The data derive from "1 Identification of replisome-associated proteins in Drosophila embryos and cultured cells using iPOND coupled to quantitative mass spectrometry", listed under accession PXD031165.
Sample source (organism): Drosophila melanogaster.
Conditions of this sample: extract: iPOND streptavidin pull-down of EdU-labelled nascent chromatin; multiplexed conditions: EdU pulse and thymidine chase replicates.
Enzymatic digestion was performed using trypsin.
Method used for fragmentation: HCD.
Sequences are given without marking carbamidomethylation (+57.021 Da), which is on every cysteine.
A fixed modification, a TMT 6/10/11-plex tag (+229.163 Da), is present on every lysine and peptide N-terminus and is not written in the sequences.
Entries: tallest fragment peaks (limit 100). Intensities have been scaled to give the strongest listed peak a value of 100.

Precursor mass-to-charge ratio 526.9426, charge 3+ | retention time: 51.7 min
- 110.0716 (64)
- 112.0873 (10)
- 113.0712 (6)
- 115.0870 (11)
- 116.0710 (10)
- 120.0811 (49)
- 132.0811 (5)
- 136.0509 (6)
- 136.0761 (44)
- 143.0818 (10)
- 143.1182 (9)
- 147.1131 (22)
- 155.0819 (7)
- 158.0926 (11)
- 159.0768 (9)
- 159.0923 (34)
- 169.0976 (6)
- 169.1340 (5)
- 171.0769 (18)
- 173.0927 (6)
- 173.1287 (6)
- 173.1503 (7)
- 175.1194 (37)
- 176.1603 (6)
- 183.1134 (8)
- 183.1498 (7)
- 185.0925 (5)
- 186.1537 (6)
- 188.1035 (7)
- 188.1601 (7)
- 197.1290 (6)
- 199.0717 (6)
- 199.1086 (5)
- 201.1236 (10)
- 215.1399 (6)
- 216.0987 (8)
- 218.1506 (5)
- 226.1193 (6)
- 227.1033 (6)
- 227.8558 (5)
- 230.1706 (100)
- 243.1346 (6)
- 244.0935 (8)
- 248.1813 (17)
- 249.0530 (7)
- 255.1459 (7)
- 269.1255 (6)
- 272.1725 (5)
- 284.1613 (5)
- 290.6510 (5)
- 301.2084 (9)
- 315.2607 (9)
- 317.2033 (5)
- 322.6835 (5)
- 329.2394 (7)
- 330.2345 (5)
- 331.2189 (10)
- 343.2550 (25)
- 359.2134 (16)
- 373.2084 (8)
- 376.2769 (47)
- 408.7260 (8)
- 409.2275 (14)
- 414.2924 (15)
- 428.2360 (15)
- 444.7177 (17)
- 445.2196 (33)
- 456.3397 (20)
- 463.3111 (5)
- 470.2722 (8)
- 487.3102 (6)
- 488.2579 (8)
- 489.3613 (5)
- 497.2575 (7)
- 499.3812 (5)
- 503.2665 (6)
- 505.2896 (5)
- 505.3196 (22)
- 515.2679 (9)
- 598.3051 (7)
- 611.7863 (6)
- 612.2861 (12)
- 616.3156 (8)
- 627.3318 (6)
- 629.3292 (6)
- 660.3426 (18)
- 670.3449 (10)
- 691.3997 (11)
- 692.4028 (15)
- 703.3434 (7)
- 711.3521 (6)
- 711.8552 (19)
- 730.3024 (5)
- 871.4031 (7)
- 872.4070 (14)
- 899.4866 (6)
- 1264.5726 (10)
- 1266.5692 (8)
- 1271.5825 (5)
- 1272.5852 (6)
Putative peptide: EEREDWEK
Probability correct: 0.99
Formula: C63[13C]8H109N15[15N]2O23
Theoretical neutral mass: 1577.8091 Da
Bonds covered: 6 of 7
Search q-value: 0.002
Protein's organism: Drosophila melanogaster
Measured neutral mass: 1577.806 Da
Order not fixed by the main ion series: E4-D5
What each peak is:
* 230.1706 = tag ion
* 376.2769 = y1
* 159.0923 = imm W
* 505.3196 = y2
* 444.7177 = b5^2
* 359.2134 = b1
* 691.3997 = y3
* 331.2189 = a1
* 112.0873 = imm R-NH3
* 488.2579 = b2
* 871.4031 = b5-NH3
* 627.3318 = b3-NH3
* 487.3102 = y2-H2O
* 322.6835 = b3^2